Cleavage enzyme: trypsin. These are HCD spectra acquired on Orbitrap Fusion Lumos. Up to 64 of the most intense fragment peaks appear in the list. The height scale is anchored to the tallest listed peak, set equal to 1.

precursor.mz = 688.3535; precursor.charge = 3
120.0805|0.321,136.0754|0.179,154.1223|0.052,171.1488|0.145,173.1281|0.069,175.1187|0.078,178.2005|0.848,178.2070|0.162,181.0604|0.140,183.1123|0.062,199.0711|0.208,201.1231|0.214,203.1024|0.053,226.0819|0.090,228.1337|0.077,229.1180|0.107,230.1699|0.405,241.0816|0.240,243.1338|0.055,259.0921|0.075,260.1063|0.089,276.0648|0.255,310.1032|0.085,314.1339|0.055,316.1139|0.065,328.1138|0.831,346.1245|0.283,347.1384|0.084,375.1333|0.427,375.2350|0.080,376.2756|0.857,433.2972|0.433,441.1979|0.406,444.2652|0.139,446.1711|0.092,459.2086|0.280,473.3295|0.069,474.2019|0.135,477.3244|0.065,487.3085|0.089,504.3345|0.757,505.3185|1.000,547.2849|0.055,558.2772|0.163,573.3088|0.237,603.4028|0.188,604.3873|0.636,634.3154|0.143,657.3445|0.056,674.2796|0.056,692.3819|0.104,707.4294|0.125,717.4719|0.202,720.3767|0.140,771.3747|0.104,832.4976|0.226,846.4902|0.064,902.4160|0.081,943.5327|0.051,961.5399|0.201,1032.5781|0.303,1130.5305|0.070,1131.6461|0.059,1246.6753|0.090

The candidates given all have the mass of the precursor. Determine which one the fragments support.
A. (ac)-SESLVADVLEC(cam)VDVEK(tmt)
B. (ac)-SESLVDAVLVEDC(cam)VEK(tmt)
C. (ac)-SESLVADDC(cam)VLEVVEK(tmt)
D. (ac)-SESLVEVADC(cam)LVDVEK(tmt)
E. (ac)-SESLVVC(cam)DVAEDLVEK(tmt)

Option E.

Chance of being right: 99%
Assigned peaks:
- 173.1281: internal SL-CO
- 183.1123: internal SL-H2O
- 201.1231: internal SL
- 229.1180: internal DL
- 230.1699: cleaved tag
- 241.0816: b(2)-H2O+
- 259.0921: b(2)+
- 260.1063: internal VC(cam)
- 276.0648: internal C(cam)D
- 316.1139: internal AED
- 328.1138: b(3)-H2O+
- 346.1245: b(3)+
- 375.1333: internal VC(cam)D
- 376.2756: y(1)+
- 441.1979: b(4)-H2O+
- 446.1711: internal C(cam)DVA
- 459.2086: b(4)+
- 474.2019: internal VVC(cam)D
- 487.3085: y(2)-H2O+
- 505.3185: y(2)+
- 558.2772: b(5)+
- 573.3088: y(13)+++
- 604.3873: y(3)+
- 657.3445: b(6)+
- 717.4719: y(4)+
- 832.4976: y(5)+
- 943.5327: y(6)-H2O+
- 961.5399: y(6)+
- 1032.5781: y(7)+
- 1131.6461: y(8)+
- 1246.6753: y(9)+